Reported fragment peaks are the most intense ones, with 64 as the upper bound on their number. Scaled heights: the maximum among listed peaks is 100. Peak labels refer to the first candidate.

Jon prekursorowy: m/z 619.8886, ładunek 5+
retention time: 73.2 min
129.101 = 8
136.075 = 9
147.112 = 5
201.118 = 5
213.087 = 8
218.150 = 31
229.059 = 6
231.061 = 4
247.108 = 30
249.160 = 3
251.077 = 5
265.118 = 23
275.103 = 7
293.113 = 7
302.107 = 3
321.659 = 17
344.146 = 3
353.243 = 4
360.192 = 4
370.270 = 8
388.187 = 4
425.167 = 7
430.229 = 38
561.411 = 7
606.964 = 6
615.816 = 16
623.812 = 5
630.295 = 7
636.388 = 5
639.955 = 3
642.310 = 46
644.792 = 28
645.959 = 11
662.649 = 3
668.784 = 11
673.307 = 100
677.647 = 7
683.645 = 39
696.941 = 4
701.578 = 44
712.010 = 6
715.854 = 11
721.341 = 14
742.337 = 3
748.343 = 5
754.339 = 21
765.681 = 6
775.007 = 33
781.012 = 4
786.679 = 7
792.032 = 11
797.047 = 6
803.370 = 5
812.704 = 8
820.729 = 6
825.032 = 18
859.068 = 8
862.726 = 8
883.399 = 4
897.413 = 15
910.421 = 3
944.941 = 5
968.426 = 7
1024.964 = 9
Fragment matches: 147.112 is y1 +K, 218.150 is y2 +A, 430.229 is y4 +PD, 642.310 is y6 +PD, 321.659 is y6^2, 944.941 is y16^2, 630.295 is y16^3, 797.047 is y20^3, 820.729 is y21^3 +A, 859.068 is y22^3 +D, 897.413 is y23^3 +D, 293.113 is b2 +EY, 781.012 is b19^3, 129.101 is y1-H2O, 275.103 is b2-H2O, 388.187 is b3-H2O, 265.118 is a2, 344.146 is int. IDD, 425.167 is int. PDPD, 136.075 is immonium Y
Leading candidate: EYIDDAEDKKPEDWDKPEHIPDPDAK [fairly high]
Modifications: none
Molecular formula: C136H199N33O50
Theoretical neutral mass: 3094.4044 Da
Mass error: +0.7 ppm
Matched intensity: 32%
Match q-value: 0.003
Observed mass: 3094.407 Da
Residues whose order the peaks leave open: E1-Y2, E7-K10, P11-H19, P21-D22, P23-D24

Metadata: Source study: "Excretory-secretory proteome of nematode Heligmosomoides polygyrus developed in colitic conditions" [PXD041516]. Sample origin: Heligmosomoides polygyrus bakeri. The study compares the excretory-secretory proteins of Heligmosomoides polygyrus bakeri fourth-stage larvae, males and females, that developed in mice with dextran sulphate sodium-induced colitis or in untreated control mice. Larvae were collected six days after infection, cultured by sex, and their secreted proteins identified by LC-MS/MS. L4 larvae collected 6 days post infection, cultured in vitro by sex; excretory-secretory proteins trypsin digested; LC-MS/MS on LTQ Orbitrap Elite (HCD); Mascot search against NCBInr Nematoda. The sample was digested using trypsin. Instrument for these spectra: LTQ Orbitrap Elite.